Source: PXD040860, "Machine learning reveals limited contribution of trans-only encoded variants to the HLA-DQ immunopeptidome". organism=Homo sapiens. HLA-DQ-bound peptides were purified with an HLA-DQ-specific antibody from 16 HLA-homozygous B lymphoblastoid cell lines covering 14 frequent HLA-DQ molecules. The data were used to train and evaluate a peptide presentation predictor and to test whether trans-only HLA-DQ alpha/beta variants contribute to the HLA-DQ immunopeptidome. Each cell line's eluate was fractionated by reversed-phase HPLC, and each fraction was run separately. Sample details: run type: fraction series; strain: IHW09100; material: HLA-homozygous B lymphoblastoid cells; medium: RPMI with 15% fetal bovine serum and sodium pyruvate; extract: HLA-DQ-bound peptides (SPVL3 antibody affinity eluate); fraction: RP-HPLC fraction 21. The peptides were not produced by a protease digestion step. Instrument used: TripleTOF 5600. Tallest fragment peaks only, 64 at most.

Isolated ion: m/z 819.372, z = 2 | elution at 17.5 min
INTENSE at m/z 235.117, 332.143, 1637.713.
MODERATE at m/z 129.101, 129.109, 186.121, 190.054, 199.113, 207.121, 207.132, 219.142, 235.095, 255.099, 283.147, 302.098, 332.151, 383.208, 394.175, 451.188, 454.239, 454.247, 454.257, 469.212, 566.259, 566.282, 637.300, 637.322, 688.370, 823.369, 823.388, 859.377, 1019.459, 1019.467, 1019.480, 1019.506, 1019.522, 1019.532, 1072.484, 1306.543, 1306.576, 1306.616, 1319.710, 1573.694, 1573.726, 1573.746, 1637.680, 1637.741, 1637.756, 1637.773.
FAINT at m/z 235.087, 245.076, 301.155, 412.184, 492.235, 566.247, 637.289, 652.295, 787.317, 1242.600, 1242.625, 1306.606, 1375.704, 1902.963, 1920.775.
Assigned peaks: 235.10 = y2 +TD, 332.14 = y3 +P, 469.21 = y4 +H, 566.26 = y5 +P, 637.29 = y6 +A, 823.37 = y7 +W, 412.18 = y7^2, 1019.51 = y9 +PV, 190.05 = b1 +(ac)-M(ox), 1072.48 = b9, 1306.58 = b11 +PH, 451.19 = y4-18, 255.10 = b2-64, 652.30 = b6-64, 492.24 = b8-18^2, 1242.60 = b11-64, 1637.74 = p, 301.16 = int DGK, 302.10 = int EDG, 383.21 = int PVW, 454.25 = int PVWA
ID: (ac)-M(ox)EDGKPVWAPHPTD 99%
Molecular formula: C72H104N18O24S
Calculated monoisotopic mass: 1636.7192 Da
Bonds covered: 8 of 13
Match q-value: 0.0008
Taxon: Homo sapiens
Measured neutral mass: 1636.729 Da